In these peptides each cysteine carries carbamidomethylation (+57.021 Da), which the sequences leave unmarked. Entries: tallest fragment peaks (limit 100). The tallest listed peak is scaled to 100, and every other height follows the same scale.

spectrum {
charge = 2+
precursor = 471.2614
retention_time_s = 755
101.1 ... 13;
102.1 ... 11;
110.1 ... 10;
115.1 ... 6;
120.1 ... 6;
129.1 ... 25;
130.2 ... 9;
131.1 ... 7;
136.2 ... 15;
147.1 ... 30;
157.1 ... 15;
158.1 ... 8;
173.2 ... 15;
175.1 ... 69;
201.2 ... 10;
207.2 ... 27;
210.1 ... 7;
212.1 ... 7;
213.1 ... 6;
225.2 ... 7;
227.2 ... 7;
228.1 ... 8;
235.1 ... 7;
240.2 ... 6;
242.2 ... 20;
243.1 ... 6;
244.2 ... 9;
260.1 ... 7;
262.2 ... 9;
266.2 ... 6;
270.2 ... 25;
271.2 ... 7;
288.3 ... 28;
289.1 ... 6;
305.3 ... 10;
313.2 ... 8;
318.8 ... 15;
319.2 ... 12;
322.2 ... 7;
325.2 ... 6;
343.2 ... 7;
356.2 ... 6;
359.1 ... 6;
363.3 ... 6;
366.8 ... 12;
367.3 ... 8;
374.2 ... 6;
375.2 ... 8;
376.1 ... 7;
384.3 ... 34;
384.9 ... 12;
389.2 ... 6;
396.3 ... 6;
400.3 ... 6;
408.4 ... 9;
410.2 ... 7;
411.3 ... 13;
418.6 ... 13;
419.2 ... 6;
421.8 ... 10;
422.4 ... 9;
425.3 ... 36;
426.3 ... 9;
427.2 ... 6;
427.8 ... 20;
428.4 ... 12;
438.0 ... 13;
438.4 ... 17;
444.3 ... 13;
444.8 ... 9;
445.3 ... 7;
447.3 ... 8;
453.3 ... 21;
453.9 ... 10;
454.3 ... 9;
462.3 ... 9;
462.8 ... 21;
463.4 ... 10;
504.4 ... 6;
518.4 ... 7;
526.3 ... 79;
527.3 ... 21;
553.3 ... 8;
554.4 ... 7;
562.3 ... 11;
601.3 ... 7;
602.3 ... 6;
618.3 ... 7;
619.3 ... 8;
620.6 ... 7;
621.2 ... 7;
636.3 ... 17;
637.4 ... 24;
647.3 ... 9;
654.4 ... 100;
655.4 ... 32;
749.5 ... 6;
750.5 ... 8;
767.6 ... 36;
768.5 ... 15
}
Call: SSLQTHIR
Probability: 99%
Chemical formula: C39H68N14O13
Calculated monoisotopic mass: 940.5090 Da
Intensity explained: 45%
Backbone bonds with an ion: 5 of 7
Precursor neutral mass: 940.508 Da
Peak annotations: 110.1 is imm H, 147.1 is a2, 157.1 is b2-H2O, 175.1 is b2 or y1, 270.2 is b3-H2O, 288.3 is y2 or b3, 384.3 is y6²⁺ or b7²⁺, 408.4 is y3-NH3, 425.3 is y3, 426.3 is y3+i, 427.8 is y7²⁺, 462.3 is precursor-H2O²⁺, 526.3 is y4, 527.3 is y4+i, 637.4 is b6-NH3 or y5-NH3, 654.4 is y5, 655.4 is y5+i, 750.5 is b7-NH3 or y6-NH3, 767.6 is y6, 768.5 is y6+i

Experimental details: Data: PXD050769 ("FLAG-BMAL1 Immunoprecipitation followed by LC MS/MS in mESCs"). The biological source of the sample is Mus musculus. Conditions of this sample: strain: embryonic stem cells; material: nuclear extract; genotype: FLAG-BMAL1 expressing; treatment: anti-FLAG immunoprecipitation; extract: anti-FLAG pull-down, on-bead tryptic digest. The digestion used trypsin. Fragment spectra were generated by HCD and measured on LTQ Orbitrap. Low-resolution MS/MS; allow 0.5 m/z on fragment masses.